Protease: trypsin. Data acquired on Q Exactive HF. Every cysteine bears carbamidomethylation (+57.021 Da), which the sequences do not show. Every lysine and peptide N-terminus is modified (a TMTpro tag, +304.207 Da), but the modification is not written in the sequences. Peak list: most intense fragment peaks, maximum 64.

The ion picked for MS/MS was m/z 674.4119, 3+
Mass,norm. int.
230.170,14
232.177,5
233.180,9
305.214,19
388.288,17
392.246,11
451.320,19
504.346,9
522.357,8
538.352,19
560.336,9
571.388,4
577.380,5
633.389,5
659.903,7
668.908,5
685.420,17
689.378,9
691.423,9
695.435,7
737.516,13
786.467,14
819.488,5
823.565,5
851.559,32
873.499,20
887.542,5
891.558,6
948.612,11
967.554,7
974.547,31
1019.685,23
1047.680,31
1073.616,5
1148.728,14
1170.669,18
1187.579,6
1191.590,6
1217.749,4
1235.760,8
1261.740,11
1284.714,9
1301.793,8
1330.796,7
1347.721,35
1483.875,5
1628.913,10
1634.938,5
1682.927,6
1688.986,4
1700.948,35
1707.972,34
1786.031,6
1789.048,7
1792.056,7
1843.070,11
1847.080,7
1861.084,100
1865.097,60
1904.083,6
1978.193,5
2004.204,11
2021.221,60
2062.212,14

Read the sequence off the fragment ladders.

The precursor ion at m/z 674.4119 carries charge 3+, so its neutral mass is 2020.214 Da.

y ions read from the C-terminal end; the starting point is water plus a proton (19.018):
y1 451.320: +432.302 = K(+304.21)
y2 538.352: +87.032 = S
y3 685.420: +147.068 = F
y4 786.467: +101.047 = T
y5 873.499: +87.032 = S
y6 974.547: +101.048 = T
y7 1073.616: +99.069 = V
y8 1170.669: +97.053 = P
y9 1284.714: +114.045 = N
Remainder from the last y ion to MH+: 736.51 = K(+304.21) with the terminal +304.21

b series, read from the N-terminus, beginning at a proton (1.007):
b1 737.516: +736.509 = K(+304.21) with the terminal +304.21
b2 851.559: +114.043 = N
b3 948.612: +97.053 = P
b4 1047.680: +99.068 = V
b5 1148.728: +101.048 = T
b6 1235.760: +87.032 = S
b8 1483.875: +248.115 = a mass that would fit F + T
Mass difference, last b ion to MH+ minus H2O: 519.34 = a mass that would fit K(+304.21) + S

The match is the peptide KNPVTSTFSK. Its calculated mass is 2020.214 Da.

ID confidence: very high
Peak labels: 2021.221 = prec, 851.559 = b2, 1047.680 = b4, 974.547 = y6, 1019.685 = a4, 873.499 = y5, 305.214 = whole tag, 538.352 = y2, 451.320 = y1, 1170.669 = y8, 685.420 = y3, 1148.728 = b5, 786.467 = y4, 737.516 = b1, 948.612 = b3, 1284.714 = y9, 1235.760 = b6, 659.903 = b7-H2O^2, 1073.616 = y7, 1483.875 = b8, 823.565 = a2, 668.908 = b7^2, 1217.749 = b6-H2O